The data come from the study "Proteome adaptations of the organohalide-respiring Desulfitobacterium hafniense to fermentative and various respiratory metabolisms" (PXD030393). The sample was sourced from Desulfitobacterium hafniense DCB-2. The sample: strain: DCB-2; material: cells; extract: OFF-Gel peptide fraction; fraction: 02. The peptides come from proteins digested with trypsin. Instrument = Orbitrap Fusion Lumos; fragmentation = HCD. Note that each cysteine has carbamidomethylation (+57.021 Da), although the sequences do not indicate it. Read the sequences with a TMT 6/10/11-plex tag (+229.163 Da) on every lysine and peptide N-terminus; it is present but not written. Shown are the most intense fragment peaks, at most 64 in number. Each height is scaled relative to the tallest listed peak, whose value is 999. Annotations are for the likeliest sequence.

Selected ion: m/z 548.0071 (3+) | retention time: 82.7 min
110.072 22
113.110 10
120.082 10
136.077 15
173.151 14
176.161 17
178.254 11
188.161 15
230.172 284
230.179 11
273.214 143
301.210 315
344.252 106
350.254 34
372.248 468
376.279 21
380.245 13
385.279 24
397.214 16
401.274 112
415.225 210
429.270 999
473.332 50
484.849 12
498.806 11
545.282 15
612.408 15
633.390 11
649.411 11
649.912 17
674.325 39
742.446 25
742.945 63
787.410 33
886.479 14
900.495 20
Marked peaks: tag ion 230.17, y1 376.28, y2 473.33, y6^2 484.85, b3 545.28, y3-NH3 612.41, y9^2 649.41, y9^2 M+1 649.91, b4 674.33, b5 787.41, b6 900.50
Suggested sequence: DAEELLIRPK
P(correct): 90%
Runners-up: none
Molecular formula: C68[13C]8H130N16[15N]2O21; Monoisotopic mass: 1640.9867 Da; Precursor mass error: +7.8 ppm; Cleavages seen: 7 of 9; Protein: Spermatogenesis-associated protein 20-like TRX domain-containing protein (Dhaf_3335, B8G2K3); Precursor neutral mass: 1640.999 Da; Residues whose order the peaks leave open: A2-E3, I7-R8